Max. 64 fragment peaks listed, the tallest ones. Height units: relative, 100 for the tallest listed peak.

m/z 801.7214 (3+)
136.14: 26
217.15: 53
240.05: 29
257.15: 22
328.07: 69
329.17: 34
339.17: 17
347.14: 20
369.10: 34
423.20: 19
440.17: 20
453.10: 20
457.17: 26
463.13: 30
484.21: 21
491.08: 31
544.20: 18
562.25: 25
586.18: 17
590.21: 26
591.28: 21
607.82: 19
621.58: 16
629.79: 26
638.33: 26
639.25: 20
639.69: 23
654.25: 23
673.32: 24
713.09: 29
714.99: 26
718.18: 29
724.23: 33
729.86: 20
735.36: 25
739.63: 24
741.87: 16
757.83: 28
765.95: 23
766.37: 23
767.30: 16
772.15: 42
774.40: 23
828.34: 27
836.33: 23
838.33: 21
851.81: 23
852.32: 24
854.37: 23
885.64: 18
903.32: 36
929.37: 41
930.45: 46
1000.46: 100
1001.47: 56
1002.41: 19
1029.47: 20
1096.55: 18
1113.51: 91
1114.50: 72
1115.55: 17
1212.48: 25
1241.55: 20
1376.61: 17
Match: MLQQEAPDDYVIATNETHSIK
Chance of being right: 90%
Intensity explained: 31%; Observed mass: 2402.142 Da; Residues whose order the peaks leave open: M1-A6, P7-Y10, N15-T17, S19-K21
Peak assignments: 1000.46 -> y9; 1113.51 -> y10; 1114.50 -> y10 isotope; 1001.47 -> y9 isotope; 217.15 -> a2; 929.37 -> y8; 828.34 -> y7; 136.14 -> immonium Y; 1212.48 -> y11; 852.32 -> y15^2+; 836.33 -> b15-18^2+; 484.21 -> y4; 347.14 -> y3

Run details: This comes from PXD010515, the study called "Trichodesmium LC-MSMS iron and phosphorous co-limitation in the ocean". Material from Trichodesmium erythraeum IMS101 was analysed. Recorded for this sample: strain: IMS101. Digested with trypsin. For these measurements the instrument was Orbitrap Fusion. MS2 resolution: low (0.5 m/z tolerance).